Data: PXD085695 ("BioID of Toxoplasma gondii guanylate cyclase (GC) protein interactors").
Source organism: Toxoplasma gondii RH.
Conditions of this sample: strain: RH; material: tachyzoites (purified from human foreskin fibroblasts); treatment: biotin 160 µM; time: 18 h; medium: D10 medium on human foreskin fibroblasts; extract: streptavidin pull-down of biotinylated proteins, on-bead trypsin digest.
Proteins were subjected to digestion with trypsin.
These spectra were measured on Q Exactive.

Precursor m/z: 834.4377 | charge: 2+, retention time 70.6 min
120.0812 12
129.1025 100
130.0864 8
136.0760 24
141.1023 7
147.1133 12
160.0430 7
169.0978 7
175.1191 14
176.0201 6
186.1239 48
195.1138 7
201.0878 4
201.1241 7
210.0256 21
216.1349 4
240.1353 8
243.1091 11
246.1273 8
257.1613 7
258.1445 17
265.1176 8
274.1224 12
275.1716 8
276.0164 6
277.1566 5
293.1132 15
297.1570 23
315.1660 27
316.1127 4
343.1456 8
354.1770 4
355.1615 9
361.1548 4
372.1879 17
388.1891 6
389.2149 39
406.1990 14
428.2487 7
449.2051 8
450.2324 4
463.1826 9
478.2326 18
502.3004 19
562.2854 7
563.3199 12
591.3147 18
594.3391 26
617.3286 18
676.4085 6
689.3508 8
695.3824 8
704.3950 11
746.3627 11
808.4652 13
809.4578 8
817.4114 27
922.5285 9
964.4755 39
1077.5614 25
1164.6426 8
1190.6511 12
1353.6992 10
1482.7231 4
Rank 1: GKEYLLFAEDINQK
Confidence: firm
Could also be: none
Chemical formula: C76H118N18O24
Calculated monoisotopic mass: 1666.8566 Da
Error: +2.5 ppm
Intensity explained: 73%
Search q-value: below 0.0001
Measured neutral mass: 1666.861 Da
Assignments: 129.10: y1-H2O, 186.12: b2, 964.48: y8, 389.21: y3, 817.41: y7, 315.17: b3, 1077.56: y9, 136.08: Y immonium, 297.16: b3-H2O, 502.30: y4, 617.33: y5, 591.31: b5, 478.23: b4, 258.14: y2-NH3, 372.19: y3-NH3, 293.11: EY internal, 406.20: EYL internal, 563.32: a5, 147.11: y1, 120.08: F immonium, 1190.65: y10, 243.11: NQ internal, 746.36: y6, 704.40: b6, 1353.70: y11, 463.18: FAED internal, 130.09: y1-NH3, 275.17: y2, 265.12: EY-CO internal, 257.16: y2-H2O, 169.10: b2-NH3, 676.41: a6, 388.19: EYL-H2O internal, 277.16: YL internal, 316.11: AED internal, 450.23: a4, 201.09: AE internal